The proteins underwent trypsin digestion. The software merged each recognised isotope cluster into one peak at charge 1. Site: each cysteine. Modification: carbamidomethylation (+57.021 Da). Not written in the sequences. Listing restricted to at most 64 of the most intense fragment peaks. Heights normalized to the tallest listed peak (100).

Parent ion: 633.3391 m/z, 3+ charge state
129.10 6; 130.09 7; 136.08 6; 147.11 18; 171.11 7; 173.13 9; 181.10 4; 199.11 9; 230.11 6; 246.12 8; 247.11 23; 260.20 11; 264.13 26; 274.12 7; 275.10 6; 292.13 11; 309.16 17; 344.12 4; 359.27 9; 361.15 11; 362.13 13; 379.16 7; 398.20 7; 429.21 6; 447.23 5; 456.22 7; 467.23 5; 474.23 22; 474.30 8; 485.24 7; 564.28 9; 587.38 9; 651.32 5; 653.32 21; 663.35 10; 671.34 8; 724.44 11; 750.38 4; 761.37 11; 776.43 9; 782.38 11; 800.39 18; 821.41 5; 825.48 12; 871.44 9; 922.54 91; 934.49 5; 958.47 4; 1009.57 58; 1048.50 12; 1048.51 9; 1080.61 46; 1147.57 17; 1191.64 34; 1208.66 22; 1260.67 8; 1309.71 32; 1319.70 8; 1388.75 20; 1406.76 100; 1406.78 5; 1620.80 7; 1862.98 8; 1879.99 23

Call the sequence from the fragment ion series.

The precursor is at m/z 633.3391, its charge is 3+, and its neutral mass is 1896.995 Da.

Take water plus a proton (19.018) as the start and read the y series from the C-terminus:
y1 147.11: +128.09 = K
y2 260.20: +113.09 = L/I
y3 359.27: +99.07 = V
y5 587.38: +228.11 = tentatively D + L/I, or E + V, or M + P, order unknown
y6 724.44: +137.06 = H
y7 825.48: +101.04 = T
y8 922.54: +97.06 = P
y9 1009.57: +87.03 = S
y10 1080.61: +71.04 = A
y11 1208.66: +128.05 = Q
y12 1309.71: +101.05 = T
y13 1406.76: +97.05 = P
Remaining mass between the last y ion and MH+: 491.24 = a gap of unknown composition

b ions read from the N-terminal end; the starting point is a proton (1.007):
b2 292.13: +291.12 = tentatively Q + Y, order unknown
b3 379.16: +87.03 = S

b 379.16 plus y 1406.76 differs from the neutral mass plus two protons by 113.09 = L/I

Putting the steps together: [291.12 Da]SLPTQASPTH[228.11 Da]VLK. This is not a full sequence. Any L could be I.

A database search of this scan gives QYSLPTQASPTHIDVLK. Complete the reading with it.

- QY: calculated 291.122, observed 291.12
- ID: calculated 228.111, observed 228.11
Peptide mass: 1896.995 Da (calculated).

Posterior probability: 99%
Peaks accounted for:
| m/z | ion |
|---|---|
| 129.10 | y1-H2O+ |
| 130.09 | y1-NH3+ |
| 136.08 | immonium Y |
| 147.11 | y1+ |
| 171.11 | int(PT-CO) |
| 181.10 | int(PT-H2O) |
| 199.11 | int(PT) |
| 230.11 | int(TQ) |
| 260.20 | y2+ |
| 264.13 | a2+ |
| 274.12 | b2-H2O+ |
| 275.10 | b2-NH3+ |
| 292.13 | b2+ |
| 359.27 | y3+ |
| 361.15 | b3-H2O+ |
| 362.13 | b3-NH3+ |
| 379.16 | b3+ |
| 398.20 | int(PTQA) |
| 467.23 | int(THID) |
| 474.23 | b4-H2O+ |
| 485.24 | int(PTQAS) |
| 564.28 | int(PTHID) |
| 587.38 | y5+ |
| 663.35 | int(PTHIDV) |
| 724.44 | y6+ |
| 761.37 | b14-H2O++ |
| 800.39 | b7-H2O+ |
| 825.48 | y7+ |
| 871.44 | b8-H2O+ |
| 922.54 | y8+ |
| 958.47 | b9-H2O+ |
| 1009.57 | y9+ |
| 1080.61 | y10+ |
| 1191.64 | y11-NH3+ |
| 1208.66 | y11+ |
| 1309.71 | y12+ |
| 1388.75 | y13-H2O+ |
| 1406.76 | y13+ |
| 1620.80 | b15-H2O+ |